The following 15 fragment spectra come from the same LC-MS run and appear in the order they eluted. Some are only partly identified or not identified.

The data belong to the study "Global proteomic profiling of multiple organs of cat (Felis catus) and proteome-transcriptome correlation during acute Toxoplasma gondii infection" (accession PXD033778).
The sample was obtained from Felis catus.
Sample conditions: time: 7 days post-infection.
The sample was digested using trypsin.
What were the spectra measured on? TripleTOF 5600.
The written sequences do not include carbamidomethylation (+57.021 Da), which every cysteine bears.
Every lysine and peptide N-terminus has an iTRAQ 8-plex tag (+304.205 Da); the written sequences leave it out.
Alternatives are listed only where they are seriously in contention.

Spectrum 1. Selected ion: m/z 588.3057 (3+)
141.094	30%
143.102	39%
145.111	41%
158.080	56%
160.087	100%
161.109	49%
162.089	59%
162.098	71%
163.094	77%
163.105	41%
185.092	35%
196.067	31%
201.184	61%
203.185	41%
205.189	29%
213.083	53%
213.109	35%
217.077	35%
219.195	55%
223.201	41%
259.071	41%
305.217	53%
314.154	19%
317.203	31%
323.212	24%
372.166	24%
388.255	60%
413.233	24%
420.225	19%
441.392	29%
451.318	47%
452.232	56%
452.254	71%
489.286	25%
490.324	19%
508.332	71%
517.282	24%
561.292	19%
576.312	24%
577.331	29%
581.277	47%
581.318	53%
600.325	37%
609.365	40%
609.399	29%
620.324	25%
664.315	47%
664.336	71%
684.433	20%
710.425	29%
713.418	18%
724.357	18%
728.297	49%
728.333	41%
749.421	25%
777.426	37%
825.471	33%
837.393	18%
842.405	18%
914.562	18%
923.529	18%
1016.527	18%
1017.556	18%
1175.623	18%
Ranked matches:
  M(+15.99)EM(+15.99)LPDTTGK (prob. 0.90)
Matched intensity: 14%
Backbone bonds with an ion: 7 of 9
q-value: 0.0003
Protein match: PDZ domain-containing protein (SYNPO2, A0ABI7XM53)
Taxon: Felis catus
Residues the ladder does not order: E2-M3, L4-P5
Fragment ions:
* 413.233 = y5²⁺
* 451.318 = y1
* 452.254 = b1
* 508.332 = y2
* 609.399 = y3
* 710.425 = y4
* 728.333 = b3
* 825.471 = y5

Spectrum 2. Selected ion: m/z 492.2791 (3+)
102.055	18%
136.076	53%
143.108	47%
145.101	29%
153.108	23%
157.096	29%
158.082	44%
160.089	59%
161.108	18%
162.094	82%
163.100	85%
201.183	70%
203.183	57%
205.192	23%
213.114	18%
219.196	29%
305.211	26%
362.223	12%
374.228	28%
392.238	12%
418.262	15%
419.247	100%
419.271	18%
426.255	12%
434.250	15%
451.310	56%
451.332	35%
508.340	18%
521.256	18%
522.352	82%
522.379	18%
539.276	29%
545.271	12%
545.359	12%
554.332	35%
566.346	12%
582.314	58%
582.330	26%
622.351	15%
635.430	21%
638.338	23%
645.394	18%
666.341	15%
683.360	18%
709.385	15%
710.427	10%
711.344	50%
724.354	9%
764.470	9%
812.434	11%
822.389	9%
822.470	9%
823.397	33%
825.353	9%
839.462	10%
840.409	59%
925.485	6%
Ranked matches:
  NYEEIAK (prob. 0.99)
Matched intensity: 35%
Backbone bonds with an ion: 6 of 6
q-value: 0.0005
Protein match: GOLD domain-containing protein (TMED10, A0ABI7YFN7)
Taxon: Felis catus
Residues the ladder does not order: none
Fragment ions:
* 102.055 = imm. E
* 136.076 = imm. Y
* 305.211 = cleaved tag
* 374.228 = y4-NH3²⁺
* 419.247 = b1
* 451.310 = y1
* 522.352 = y2
* 582.314 = b2
* 635.430 = y3
* 683.360 = a3
* 711.344 = b3
* 764.470 = y4
* 822.389 = b4-H2O
* 840.409 = b4

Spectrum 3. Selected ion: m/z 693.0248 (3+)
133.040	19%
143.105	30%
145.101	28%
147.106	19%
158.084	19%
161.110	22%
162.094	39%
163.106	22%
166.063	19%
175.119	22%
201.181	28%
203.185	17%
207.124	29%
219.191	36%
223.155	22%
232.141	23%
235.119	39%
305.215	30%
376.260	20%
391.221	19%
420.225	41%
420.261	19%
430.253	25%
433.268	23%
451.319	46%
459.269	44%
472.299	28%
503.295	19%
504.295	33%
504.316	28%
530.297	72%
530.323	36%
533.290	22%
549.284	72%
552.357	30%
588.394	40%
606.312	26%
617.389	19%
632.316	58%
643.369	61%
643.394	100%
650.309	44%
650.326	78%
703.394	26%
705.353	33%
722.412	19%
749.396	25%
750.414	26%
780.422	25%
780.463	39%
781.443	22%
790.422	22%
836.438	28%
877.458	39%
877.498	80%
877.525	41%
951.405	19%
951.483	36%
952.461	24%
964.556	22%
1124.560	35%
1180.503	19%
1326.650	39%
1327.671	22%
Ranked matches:
  AGALQCSPSDAYTK (prob. 0.90)
Matched intensity: 8%
Backbone bonds with an ion: 5 of 13
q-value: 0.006
Protein match: Talin 1 (TLN1, A0ABI7X3Y4)
Taxon: Felis catus
Residues the ladder does not order: A1-G2, Q5-Y12
Fragment ions:
* 133.040 = imm. C(cam)
* 433.268 = b2
* 451.319 = y1
* 504.316 = b3
* 552.357 = y2
* 617.389 = b4

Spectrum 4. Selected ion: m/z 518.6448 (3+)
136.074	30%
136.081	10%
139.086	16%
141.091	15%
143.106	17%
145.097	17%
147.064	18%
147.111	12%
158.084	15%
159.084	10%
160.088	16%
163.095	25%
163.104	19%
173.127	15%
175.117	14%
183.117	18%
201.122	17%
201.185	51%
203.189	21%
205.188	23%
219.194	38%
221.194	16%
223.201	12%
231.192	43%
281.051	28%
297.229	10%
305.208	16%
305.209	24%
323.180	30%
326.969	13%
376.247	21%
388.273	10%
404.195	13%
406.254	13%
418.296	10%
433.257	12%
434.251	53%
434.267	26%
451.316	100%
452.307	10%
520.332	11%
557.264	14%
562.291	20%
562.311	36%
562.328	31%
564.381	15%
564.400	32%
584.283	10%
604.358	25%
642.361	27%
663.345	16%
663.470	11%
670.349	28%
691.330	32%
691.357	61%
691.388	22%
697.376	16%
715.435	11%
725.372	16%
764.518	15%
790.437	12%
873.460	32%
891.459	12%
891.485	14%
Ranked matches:
  EQEVTVLK (prob. 0.99)
Matched intensity: 27%
Backbone bonds with an ion: 7 of 7
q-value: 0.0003
Protein match: Myosin heavy chain 11 (MYH11, A0ABI7XLU1)
Taxon: Felis catus
Residues the ladder does not order: none
Fragment ions:
* 406.254 = a1
* 434.251 = b1
* 451.316 = y1
* 562.311 = b2
* 564.400 = y2
* 663.470 = y3
* 691.357 = b3
* 764.518 = y4
* 790.437 = b4
* 873.460 = b5-H2O
* 891.485 = b5

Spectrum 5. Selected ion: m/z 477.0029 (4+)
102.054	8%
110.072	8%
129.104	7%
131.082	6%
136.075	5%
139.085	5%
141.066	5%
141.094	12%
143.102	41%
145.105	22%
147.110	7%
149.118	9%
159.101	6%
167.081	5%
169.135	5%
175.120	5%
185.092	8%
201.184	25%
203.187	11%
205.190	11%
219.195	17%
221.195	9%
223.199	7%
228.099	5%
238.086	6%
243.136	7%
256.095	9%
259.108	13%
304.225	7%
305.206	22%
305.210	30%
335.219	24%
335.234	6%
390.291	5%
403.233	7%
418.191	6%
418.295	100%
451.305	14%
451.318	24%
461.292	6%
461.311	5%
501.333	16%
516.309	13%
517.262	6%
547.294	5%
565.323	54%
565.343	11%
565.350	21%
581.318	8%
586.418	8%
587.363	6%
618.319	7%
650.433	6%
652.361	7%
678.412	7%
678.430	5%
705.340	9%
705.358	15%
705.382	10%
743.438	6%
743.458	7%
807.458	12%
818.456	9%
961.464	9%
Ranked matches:
  LM(+15.99)IEMDGTENK (prob. 0.99)
Matched intensity: 36%
Backbone bonds with an ion: 6 of 10
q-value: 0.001
Protein match: phosphopyruvate hydratase (ENO1, A0ABI8AHC4)
Taxon: Felis catus
Residues the ladder does not order: M5-E9
Fragment ions:
* 102.054 = imm. E
* 305.210 = cleaved tag
* 418.295 = b1
* 451.318 = y1
* 501.333 = b2-CH4SO
* 565.323 = b2
* 565.350 = y2
* 650.433 = a3
* 678.412 = b3
* 743.458 = b4-CH4SO
* 807.458 = b4

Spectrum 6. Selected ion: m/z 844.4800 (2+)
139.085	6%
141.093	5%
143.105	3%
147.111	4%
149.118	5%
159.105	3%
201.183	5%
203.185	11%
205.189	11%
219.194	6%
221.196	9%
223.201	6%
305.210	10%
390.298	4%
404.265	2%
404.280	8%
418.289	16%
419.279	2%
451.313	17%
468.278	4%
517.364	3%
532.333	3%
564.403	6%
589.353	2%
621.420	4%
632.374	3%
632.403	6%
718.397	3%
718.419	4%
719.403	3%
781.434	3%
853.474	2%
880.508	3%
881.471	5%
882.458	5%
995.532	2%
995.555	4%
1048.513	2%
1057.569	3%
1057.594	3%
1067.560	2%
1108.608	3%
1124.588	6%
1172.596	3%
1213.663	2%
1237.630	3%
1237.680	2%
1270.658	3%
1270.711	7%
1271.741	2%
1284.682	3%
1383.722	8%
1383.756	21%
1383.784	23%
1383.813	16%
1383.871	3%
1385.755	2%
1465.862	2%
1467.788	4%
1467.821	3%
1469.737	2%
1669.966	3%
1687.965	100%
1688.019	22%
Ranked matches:
  VLNSFSDGLK (prob. 0.90)
Matched intensity: 14%
Backbone bonds with an ion: 6 of 9
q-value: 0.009
Residues the ladder does not order: S4-D7
Fragment ions:
* 305.210 = cleaved tag
* 404.280 = b1
* 451.313 = y1
* 517.364 = b2
* 564.403 = y2
* 621.420 = y3
* 1057.594 = y7
* 1067.560 = b7
* 1124.588 = b8
* 1237.680 = b9

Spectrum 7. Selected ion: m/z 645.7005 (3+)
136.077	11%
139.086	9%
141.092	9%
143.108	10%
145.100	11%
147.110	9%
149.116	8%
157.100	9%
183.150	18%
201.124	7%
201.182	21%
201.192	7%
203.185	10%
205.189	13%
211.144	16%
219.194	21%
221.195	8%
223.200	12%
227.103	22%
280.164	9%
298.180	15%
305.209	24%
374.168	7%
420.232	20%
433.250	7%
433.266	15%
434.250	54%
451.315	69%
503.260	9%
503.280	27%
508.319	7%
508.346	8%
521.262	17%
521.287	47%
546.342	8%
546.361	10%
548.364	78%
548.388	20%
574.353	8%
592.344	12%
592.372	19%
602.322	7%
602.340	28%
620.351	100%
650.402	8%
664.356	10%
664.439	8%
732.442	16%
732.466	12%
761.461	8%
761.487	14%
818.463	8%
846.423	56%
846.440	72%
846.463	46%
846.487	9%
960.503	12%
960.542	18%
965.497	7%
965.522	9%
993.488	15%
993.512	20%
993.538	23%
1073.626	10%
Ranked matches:
  ESVPEFPLSPPK (prob. 0.99)
Matched intensity: 47%
Backbone bonds with an ion: 8 of 11
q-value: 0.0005
Protein match: Stathmin (A0ABI8APU2)
Taxon: Felis catus
Residues the ladder does not order: P4-E5, P7-L8, S9-P10
Fragment ions:
* 211.144 = internal PL
* 227.103 = internal PE
* 305.209 = cleaved tag
* 374.168 = internal PEF
* 434.250 = b1
* 451.315 = y1
* 503.280 = b2-H2O
* 521.287 = b2
* 548.364 = y2
* 602.340 = b3-H2O
* 620.351 = b3
* 732.466 = y4
* 846.440 = b5
* 965.522 = a6
* 993.512 = b6

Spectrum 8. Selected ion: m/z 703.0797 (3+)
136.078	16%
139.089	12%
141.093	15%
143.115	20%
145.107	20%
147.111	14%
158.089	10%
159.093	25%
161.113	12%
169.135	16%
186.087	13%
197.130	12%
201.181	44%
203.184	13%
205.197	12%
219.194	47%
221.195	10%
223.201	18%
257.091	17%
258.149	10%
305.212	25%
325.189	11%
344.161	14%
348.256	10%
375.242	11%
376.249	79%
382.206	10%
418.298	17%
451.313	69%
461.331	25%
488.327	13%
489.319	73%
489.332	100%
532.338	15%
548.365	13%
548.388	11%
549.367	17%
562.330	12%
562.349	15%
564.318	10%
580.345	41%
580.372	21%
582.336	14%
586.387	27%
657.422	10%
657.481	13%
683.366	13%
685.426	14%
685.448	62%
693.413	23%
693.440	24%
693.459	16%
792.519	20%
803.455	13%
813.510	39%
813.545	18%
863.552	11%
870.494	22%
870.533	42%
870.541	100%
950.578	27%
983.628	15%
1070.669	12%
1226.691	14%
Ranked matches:
  ALPVQGLSSSAVLEK (prob. 0.90)
Matched intensity: 44%
Backbone bonds with an ion: 14 of 14
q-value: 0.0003
Protein match: sphinganine-1-phosphate aldolase (SGPL1, A0ABI7XME8)
Taxon: Felis catus
Residues the ladder does not order: none
Fragment ions:
* 186.087 = internal QG
* 305.212 = cleaved tag
* 325.189 = internal PVQ
* 348.256 = a1
* 376.249 = b1
* 382.206 = internal PVQG
* 451.313 = y1
* 461.331 = a2
* 489.332 = b2
* 562.349 = y2-H2O
* 580.372 = y2
* 586.387 = b3
* 685.448 = b4
* 693.440 = y3
* 792.519 = y4
* 813.510 = b5
* 863.552 = y5
* 870.533 = b6
* 950.578 = y6
* 983.628 = b7
* 1070.669 = b8
* 1226.691 = b10-H2O

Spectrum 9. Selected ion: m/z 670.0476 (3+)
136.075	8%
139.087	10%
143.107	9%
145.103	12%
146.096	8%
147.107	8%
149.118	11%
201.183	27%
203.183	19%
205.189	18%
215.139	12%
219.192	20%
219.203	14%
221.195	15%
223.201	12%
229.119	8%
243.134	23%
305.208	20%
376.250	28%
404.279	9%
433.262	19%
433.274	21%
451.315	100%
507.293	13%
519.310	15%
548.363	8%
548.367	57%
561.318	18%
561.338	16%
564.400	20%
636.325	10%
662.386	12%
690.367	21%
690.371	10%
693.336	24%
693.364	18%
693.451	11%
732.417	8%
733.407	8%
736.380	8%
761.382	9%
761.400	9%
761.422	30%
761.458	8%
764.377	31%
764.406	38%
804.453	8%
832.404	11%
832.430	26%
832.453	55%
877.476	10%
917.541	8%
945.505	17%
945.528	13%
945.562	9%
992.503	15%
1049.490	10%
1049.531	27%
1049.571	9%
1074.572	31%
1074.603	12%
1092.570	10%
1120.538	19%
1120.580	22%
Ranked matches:
  AMEGAIDGALINPK (prob. 0.99)
Matched intensity: 30%
Backbone bonds with an ion: 11 of 13
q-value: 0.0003
Protein match: TP53RK binding protein (TPRKB, A0ABI7XF25)
Taxon: Felis catus
Residues the ladder does not order: L10-N12
Fragment ions:
* 376.250 = b1
* 451.315 = y1
* 507.293 = b2
* 548.367 = y2
* 636.325 = b3
* 693.364 = b4
* 764.377 = b5
* 877.476 = b6
* 992.503 = b7
* 1049.531 = b8
* 1092.570 = a9
* 1120.580 = b9

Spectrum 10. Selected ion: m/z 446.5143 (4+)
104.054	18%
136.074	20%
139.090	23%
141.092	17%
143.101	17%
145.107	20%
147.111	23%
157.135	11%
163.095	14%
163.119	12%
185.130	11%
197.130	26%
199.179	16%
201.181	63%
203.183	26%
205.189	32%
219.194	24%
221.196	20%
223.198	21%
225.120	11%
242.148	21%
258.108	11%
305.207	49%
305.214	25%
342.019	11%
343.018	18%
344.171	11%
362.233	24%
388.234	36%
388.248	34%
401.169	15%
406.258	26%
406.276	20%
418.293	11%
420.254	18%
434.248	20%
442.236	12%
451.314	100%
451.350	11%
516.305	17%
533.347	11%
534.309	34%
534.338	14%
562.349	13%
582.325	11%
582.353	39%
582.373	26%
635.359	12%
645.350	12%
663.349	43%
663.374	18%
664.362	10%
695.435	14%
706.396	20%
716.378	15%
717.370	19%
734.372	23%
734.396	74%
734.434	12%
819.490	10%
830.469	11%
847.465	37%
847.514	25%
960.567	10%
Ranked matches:
  TQEAIIQIMK (prob. 0.99)
Matched intensity: 38%
Backbone bonds with an ion: 9 of 9
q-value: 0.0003
Protein match: Cullin-5 (CUL5, G1FQD7)
Taxon: Felis catus
Residues the ladder does not order: none
Fragment ions:
* 104.054 = imm. M
* 305.207 = cleaved tag
* 406.258 = b1
* 451.314 = y1
* 516.305 = b2-H2O
* 534.309 = b2
* 582.353 = y2
* 635.359 = a3
* 645.350 = b3-H2O
* 663.349 = b3
* 695.435 = y3
* 706.396 = a4
* 716.378 = b4-H2O
* 717.370 = b4-NH3
* 734.396 = b4
* 830.469 = b5-NH3
* 847.465 = b5
* 960.567 = b6

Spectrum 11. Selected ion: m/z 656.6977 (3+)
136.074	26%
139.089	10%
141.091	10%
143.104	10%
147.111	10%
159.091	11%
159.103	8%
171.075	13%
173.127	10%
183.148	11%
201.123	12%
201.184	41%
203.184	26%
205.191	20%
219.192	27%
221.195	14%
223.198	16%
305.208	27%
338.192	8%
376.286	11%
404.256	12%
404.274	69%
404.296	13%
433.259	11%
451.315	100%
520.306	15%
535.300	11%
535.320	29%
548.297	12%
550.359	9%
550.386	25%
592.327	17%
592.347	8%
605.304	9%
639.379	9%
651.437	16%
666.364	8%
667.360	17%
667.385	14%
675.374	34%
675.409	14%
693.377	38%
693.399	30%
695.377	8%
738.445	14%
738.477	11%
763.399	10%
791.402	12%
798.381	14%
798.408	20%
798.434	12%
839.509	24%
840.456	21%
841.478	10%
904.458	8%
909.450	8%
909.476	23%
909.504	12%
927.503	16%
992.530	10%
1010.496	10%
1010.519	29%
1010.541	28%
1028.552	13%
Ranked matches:
  TNFMYQVDTLK (prob. 0.90)
Matched intensity: 16%
Backbone bonds with an ion: 4 of 10
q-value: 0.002
Protein match: LRR binding FLII interacting protein 1 (LRRFIP1, A0ABI7WZS2)
Taxon: Felis catus
Residues the ladder does not order: T1-N2, Y5-L10
Fragment ions:
* 136.074 = imm. Y
* 451.315 = y1
* 520.306 = b2
* 639.379 = a3
* 667.360 = b3
* 798.408 = b4

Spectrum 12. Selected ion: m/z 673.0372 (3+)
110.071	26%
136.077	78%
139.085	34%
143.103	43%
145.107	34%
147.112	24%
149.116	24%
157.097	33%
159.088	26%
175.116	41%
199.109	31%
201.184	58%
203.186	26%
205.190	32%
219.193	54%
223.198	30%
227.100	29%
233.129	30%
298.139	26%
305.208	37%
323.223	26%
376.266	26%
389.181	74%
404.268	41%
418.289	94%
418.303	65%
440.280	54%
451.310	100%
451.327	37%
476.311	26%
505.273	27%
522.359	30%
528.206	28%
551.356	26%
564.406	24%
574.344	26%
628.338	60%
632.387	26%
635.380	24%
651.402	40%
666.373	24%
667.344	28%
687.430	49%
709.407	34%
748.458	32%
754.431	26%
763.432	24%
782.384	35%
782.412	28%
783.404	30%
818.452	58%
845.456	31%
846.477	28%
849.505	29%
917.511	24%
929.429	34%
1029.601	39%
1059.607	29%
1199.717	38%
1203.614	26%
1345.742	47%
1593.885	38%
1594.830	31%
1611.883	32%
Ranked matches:
  VALDDVAALHGTIVYR (prob. 0.55)
Fragment ions:
* 110.071 = imm. H
* 136.077 = imm. Y
* 175.116 = y1
* 305.208 = cleaved tag
* 818.452 = b5
* 845.456 = y7
* 917.511 = b6
* 1029.601 = y9
* 1059.607 = b8

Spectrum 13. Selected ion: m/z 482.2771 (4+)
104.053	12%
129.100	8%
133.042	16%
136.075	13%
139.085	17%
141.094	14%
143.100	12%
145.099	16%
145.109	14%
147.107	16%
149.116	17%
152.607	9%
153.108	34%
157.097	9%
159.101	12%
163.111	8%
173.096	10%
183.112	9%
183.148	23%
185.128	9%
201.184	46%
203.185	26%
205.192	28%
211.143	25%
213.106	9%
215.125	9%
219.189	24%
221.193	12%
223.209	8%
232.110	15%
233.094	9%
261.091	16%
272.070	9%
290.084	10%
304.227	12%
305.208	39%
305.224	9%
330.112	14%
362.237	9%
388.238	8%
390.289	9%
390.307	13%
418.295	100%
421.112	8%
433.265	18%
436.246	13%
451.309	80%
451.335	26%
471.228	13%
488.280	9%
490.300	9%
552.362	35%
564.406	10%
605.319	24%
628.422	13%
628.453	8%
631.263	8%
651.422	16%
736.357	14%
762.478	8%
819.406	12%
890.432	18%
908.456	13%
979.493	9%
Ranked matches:
  LPLMECVQVTK (prob. 0.90)
Matched intensity: 19%
Backbone bonds with an ion: 4 of 10
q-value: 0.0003
Protein match: ATP-dependent 6-phosphofructokinase (PFKL, A0ABI7XWV2)
Taxon: Felis catus
Residues the ladder does not order: P2-L3, M4-Q8, T10-K11
Fragment ions:
* 104.053 = imm. M
* 133.042 = imm. C(cam)
* 390.307 = a1
* 418.295 = b1
* 552.362 = y2
* 628.422 = b3
* 651.422 = y3
* 762.478 = y4-NH3

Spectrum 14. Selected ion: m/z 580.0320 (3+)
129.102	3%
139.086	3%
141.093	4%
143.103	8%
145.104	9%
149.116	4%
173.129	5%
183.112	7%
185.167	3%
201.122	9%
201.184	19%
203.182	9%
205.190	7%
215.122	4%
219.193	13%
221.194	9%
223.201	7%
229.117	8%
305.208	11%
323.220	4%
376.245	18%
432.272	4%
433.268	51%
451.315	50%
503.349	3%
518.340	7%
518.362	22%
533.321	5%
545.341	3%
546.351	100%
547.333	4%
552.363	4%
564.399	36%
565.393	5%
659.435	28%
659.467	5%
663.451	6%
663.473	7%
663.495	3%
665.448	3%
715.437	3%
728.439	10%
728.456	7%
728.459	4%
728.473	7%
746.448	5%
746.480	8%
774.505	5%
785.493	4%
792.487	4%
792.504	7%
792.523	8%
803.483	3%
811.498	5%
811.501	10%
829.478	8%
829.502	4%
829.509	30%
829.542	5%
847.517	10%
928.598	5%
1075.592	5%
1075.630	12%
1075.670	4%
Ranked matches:
  AGIISTVEVLK (prob. 0.99)
Matched intensity: 62%
Backbone bonds with an ion: 10 of 10
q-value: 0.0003
Protein match: Aminopeptidase (NPEPPS, A0ABI7XWW4)
Taxon: Felis catus
Residues the ladder does not order: none
Fragment ions:
* 173.129 = internal IS-CO
* 183.112 = internal IS-H2O
* 201.122 = internal IS
* 229.117 = internal VE
* 305.208 = cleaved tag
* 376.245 = b1
* 433.268 = b2
* 451.315 = y1
* 518.362 = a3
* 546.351 = b3
* 564.399 = y2
* 659.435 = b4
* 663.473 = y3
* 728.459 = b5-H2O
* 746.480 = b5
* 774.505 = y4-H2O
* 792.504 = y4
* 829.509 = b6-H2O
* 847.517 = b6
* 1075.630 = b8

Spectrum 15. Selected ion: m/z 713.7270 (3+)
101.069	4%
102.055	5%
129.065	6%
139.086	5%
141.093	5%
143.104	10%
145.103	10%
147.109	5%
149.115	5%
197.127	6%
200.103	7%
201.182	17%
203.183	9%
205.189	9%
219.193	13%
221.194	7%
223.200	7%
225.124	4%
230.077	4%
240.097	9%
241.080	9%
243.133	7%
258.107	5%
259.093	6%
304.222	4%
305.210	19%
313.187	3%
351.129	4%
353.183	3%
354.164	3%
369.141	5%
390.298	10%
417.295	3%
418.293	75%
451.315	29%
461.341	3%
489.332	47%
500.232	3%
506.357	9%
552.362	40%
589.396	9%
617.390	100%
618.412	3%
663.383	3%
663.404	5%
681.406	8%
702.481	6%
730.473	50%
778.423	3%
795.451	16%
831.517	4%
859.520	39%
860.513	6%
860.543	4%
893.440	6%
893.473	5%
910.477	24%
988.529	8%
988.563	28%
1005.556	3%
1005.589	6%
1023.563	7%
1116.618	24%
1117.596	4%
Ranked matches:
  IAQLEEQLDNETK (prob. 0.99)
Matched intensity: 77%
Backbone bonds with an ion: 12 of 12
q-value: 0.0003
Protein match: Myosin-9 (MYH9, A0ABI7YXZ1)
Taxon: Felis catus
Residues the ladder does not order: none
Fragment ions:
* 101.069 = imm. Q
* 102.055 = imm. E
* 200.103 = internal AQ
* 225.124 = internal LE-H2O
* 230.077 = internal DN
* 240.097 = internal EQ-H2O
* 241.080 = internal EE-H2O
* 243.133 = internal LE
* 258.107 = internal EQ
* 259.093 = internal EE
* 305.210 = cleaved tag
* 313.187 = internal AQL
* 390.298 = a1
* 418.293 = b1
* 451.315 = y1
* 461.341 = a2
* 489.332 = b2
* 500.232 = internal QLEE
* 552.362 = y2
* 589.396 = a3
* 617.390 = b3
* 663.404 = y3-H2O
* 681.406 = y3
* 702.481 = a4
* 730.473 = b4
* 778.423 = y4-NH3
* 795.451 = y4
* 831.517 = a5
* 859.520 = b5
* 893.440 = y5-NH3
* 910.477 = y5
* 988.563 = b6
* 1005.556 = y6-H2O
* 1023.563 = y6
* 1116.618 = b7